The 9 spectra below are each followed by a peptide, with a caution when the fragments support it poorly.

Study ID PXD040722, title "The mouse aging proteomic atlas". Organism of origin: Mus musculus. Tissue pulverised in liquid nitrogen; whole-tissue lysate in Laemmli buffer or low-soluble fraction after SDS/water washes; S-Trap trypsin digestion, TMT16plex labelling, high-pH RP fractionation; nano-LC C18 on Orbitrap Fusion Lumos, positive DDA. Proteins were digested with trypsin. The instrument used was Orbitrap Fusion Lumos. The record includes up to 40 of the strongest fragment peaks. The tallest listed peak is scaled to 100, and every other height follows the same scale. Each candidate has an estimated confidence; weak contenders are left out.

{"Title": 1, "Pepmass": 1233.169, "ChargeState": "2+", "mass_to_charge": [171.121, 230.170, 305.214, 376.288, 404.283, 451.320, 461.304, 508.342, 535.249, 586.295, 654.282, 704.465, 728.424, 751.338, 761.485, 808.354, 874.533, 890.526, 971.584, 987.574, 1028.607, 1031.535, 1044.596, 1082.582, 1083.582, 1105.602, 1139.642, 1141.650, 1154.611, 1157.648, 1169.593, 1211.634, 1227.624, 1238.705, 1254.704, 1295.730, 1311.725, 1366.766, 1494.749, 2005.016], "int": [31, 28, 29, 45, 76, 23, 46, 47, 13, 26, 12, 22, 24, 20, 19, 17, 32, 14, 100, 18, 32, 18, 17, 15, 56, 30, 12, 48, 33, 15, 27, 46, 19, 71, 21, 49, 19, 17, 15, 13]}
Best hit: [TMTpro]-VGPP[Oxidation]GPSGNAGP[Oxidation]P[Oxidation]GPP[Oxidation]GPVGK[TMTpro] [0.60]; else [TMTpro]-VGPP[Oxidation]GPSGNAGPP[Oxidation]GP[Oxidation]P[Oxidation]GPVGK[TMTpro] [0.10]
Explained peaks for the first candidate:
- tag ion, 305.214
- a1, 376.288
- b1, 404.283
- y1, 451.320
- b2, 461.304
- y2, 508.342
- int P[Oxidation]GPP[Oxidation]GP, 535.249
- y4, 704.465
- b5, 728.424
- y5, 761.485
- y6, 874.533
- y7, 971.584
- y8, 1028.607
- y20^2, 1031.535
- b9, 1083.582
- y9, 1141.650
- b10, 1154.611
- b11, 1211.634
- y10, 1254.704
- y11, 1311.725
- b14, 1494.749
- y19, 2005.016

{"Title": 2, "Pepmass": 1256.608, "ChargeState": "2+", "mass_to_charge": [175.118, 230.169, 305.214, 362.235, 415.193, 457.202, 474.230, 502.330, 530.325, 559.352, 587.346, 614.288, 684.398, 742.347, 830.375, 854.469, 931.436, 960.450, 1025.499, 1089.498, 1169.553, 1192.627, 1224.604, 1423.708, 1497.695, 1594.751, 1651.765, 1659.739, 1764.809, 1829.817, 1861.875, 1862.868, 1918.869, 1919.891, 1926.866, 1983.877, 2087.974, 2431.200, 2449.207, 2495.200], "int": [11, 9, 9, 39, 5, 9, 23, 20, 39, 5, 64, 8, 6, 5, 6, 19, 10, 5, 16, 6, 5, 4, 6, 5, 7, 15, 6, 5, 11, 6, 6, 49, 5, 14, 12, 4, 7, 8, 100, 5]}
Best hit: [TMTpro]-GPAGPP[Oxidation]GPP[Oxidation]GASGSP[Oxidation]GLQGM[Oxidation]P[Oxidation]GER [0.35]
Explained peaks:
- y1, 175.118
- tag ion, 305.214
- b1, 362.235
- y4-17, 457.202
- y4, 474.230
- a3, 502.330
- b3, 530.325
- a4, 559.352
- b4, 587.346
- y6-64, 614.288
- b5, 684.398
- y7-64, 742.347
- b7, 854.469
- y10-64, 1025.499
- y10, 1089.498
- y12-64, 1169.553
- b11, 1192.627
- prec-64^2, 1224.604
- b14, 1423.708
- y16-64, 1497.695
- y17-64, 1594.751
- y18-64, 1651.765
- y19-64, 1764.809
- y20-64, 1861.875

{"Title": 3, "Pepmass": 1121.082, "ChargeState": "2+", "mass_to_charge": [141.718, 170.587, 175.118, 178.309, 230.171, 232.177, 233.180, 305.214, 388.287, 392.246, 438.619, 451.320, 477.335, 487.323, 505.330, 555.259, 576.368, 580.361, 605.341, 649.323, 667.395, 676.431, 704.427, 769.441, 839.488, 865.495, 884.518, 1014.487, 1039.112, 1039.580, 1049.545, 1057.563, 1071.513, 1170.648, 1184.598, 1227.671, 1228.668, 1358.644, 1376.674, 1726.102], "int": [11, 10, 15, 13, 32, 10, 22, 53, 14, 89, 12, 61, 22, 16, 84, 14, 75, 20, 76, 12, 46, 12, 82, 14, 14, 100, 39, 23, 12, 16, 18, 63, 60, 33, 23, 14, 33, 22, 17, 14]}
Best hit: [+304.2071]-SIAQYW[+3.9949]LGC[+45.9877]PTSEK[+304.2071] [0.40]
Explained peaks:
- tag ion, 305.214
- b1, 392.246
- y1, 451.320
- a2, 477.335
- b2-18, 487.323
- b2, 505.330
- b3, 576.368
- y2, 580.361
- y3, 667.395
- a4, 676.431
- b4, 704.427
- y5, 865.495
- y6, 1014.487
- b6, 1057.563
- y7, 1071.513
- b7, 1170.648
- y8, 1184.598
- b8, 1227.671
- b9-18, 1358.644
- b9, 1376.674

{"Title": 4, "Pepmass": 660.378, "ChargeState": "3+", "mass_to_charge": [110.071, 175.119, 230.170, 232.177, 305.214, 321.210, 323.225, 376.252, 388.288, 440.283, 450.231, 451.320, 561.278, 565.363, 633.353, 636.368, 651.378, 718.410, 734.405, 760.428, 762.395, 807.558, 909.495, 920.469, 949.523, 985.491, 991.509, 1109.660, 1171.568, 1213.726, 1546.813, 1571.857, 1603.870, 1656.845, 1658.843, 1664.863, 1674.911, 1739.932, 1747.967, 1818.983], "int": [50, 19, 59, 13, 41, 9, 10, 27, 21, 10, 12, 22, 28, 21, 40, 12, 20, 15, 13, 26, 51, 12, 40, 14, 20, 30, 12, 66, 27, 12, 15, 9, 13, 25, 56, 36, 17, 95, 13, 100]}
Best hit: [TMTpro]-AK[TMTpro]WDSW[Dioxidation]NK[TMTpro] [0.85]
Protein's organism: Mus musculus
Explained peaks:
- tag ion, 305.214
- b1, 376.252
- y1, 451.320
- y2, 565.363
- y5, 985.491
- b4, 1109.660
- y6, 1171.568
- y7, 1603.870

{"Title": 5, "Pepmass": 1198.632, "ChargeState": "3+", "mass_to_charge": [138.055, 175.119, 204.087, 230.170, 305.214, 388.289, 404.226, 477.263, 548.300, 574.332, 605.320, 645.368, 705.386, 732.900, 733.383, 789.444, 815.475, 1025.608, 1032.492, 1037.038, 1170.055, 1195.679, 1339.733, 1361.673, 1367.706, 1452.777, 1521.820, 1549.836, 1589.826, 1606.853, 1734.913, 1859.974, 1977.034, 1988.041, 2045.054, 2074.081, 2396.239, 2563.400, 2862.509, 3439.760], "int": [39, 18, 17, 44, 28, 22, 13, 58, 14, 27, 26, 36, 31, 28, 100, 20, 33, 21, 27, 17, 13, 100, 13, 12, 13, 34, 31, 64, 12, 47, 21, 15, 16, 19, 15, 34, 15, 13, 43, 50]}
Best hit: [TMTpro]-GDAGQP[Oxidation]GEK[TMTpro]GPP[Oxidation]GAQGPP[Oxidation]GSP[Oxidation]GPLGIAGLTGAR [0.70]
Explained peaks:
- y1, 175.119
- tag ion, 305.214
- y4, 404.226
- b2, 477.263
- b3, 548.300
- y6, 574.332
- b4, 605.320
- y7, 645.368
- a5, 705.386
- b9^2, 732.900
- b5, 733.383
- int P[Oxidation]GEK[TMTpro]G, 789.444
- y9, 815.475
- y11, 1025.608
- b8, 1032.492
- y23^2, 1037.038
- y13, 1195.679
- y15, 1339.733
- y16, 1452.777
- b10, 1521.820
- y17, 1549.836
- y18-17, 1589.826
- y18, 1606.853
- y19, 1734.913
- b14, 1859.974
- b15, 1988.041
- b16, 2045.054

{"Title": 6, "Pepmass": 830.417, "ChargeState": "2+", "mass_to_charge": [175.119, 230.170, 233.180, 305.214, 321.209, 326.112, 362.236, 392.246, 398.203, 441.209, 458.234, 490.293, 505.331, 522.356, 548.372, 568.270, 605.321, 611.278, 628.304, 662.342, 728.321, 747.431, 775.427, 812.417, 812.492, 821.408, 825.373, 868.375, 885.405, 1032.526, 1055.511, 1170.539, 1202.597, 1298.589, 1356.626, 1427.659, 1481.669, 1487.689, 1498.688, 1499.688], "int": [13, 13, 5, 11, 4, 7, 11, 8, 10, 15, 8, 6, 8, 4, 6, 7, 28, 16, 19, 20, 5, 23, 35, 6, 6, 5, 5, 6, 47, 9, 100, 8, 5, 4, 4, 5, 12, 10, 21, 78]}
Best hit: [TMTpro]-GQDGIP[Oxidation]GSP[Oxidation]GP[Oxidation]P[Oxidation]GR [0.70]
Explained peaks:
- y1, 175.119
- tag ion, 305.214
- b1, 362.236
- y4-17, 441.209
- y4, 458.234
- b2, 490.293
- b3, 605.321
- y6-17, 611.278
- y6, 628.304
- b4, 662.342
- a5, 747.431
- b5, 775.427
- prec-18^2, 821.408
- y9-17, 868.375
- y9, 885.405
- b8, 1032.526
- y11, 1055.511
- y12, 1170.539
- b10, 1202.597
- y13, 1298.589

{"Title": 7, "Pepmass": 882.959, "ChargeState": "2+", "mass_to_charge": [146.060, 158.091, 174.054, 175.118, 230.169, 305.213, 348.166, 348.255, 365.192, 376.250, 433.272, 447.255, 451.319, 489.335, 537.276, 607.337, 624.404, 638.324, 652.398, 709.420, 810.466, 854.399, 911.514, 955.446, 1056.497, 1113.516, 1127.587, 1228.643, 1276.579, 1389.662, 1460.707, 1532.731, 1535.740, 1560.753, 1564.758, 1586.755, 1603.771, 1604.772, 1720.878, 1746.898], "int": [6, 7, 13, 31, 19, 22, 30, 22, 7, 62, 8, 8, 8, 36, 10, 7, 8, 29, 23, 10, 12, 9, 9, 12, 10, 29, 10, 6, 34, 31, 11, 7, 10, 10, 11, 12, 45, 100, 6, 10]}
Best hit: [TMTpro]-ALYGTTSETATW[Trp->Kynurenin]R [0.90]
Protein's organism: Mus musculus
Explained peaks:
- y1-17, 158.091
- y1, 175.118
- tag ion, 305.213
- y2-17, 348.166
- a1, 348.255
- y2, 365.192
- b1, 376.250
- b2, 489.335
- y4, 537.276
- a3, 624.404
- y5, 638.324
- b3, 652.398
- b4, 709.420
- b5, 810.466
- y7, 854.399
- b6, 911.514
- y8, 955.446
- y9, 1056.497
- y10, 1113.516
- b8, 1127.587
- b9, 1228.643
- y11, 1276.579
- y12, 1389.662

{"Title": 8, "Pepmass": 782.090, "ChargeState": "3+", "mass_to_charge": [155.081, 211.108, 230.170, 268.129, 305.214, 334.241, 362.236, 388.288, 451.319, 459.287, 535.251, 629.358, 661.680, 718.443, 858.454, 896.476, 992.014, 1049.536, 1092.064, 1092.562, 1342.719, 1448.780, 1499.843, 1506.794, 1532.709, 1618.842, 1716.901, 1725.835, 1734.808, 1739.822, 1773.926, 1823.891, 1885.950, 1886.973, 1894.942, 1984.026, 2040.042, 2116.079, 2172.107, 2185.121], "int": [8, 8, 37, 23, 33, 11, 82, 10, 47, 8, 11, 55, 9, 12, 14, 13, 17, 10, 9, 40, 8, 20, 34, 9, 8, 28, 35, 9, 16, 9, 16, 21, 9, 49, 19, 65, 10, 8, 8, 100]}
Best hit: [TMTpro]-GPP[Oxidation]GPP[Oxidation]GPP[Oxidation]GPSFRQDK[TMTpro] [0.35]
Explained peaks:
- int PP[Oxidation]G, 268.129
- tag ion, 305.214
- a1, 334.241
- b1, 362.236
- y1, 451.319
- b2, 459.287
- int PP[Oxidation]GPP[Oxidation]G, 535.251
- b4, 629.358
- y16^3, 661.680
- y13^2, 858.454
- b7, 896.476
- y16^2, 992.014
- y10, 1448.780
- y12, 1618.842

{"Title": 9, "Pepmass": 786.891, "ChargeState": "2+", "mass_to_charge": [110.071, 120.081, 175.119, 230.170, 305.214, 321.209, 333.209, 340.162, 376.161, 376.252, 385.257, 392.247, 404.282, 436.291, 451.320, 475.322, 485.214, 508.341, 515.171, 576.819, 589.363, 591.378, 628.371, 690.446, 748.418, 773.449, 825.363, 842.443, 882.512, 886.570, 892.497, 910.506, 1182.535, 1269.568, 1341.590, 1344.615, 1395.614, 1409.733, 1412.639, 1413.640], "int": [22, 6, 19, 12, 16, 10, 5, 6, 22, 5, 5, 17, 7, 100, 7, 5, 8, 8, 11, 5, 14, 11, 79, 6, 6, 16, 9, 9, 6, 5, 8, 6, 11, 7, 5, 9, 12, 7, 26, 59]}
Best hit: [TMTpro]-SLGGEGNFNW[Dioxidation]R [0.40]
Explained peaks:
- immonium F, 120.081
- y1, 175.119
- tag ion, 305.214
- y2-17, 376.161
- b1, 392.247
- b5, 748.418
- y6, 825.363